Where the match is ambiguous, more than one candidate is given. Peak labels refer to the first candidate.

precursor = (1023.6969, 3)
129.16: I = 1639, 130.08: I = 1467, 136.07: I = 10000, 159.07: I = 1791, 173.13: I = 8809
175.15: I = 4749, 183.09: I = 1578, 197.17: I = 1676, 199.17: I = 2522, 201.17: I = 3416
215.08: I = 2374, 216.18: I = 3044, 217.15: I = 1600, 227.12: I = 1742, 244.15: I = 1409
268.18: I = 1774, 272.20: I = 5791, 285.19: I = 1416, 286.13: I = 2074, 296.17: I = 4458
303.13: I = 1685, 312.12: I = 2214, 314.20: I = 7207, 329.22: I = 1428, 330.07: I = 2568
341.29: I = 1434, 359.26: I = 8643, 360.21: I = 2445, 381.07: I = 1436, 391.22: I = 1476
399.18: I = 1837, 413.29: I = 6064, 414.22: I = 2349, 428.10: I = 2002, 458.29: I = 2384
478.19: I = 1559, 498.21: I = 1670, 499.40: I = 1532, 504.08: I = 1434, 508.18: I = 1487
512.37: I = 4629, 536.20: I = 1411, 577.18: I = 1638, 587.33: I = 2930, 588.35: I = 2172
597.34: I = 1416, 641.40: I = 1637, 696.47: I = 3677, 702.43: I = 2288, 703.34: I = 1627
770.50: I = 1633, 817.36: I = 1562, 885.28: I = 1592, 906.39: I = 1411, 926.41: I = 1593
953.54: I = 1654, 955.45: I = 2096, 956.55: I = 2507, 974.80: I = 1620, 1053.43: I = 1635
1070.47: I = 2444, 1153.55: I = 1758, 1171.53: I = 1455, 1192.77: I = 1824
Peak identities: none made
Best hit: no peptide assigned

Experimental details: This one is from Mus musculus. Instrument: Orbitrap Fusion Lumos. Fragments were measured at unit resolution, so match them within 0.5 m/z.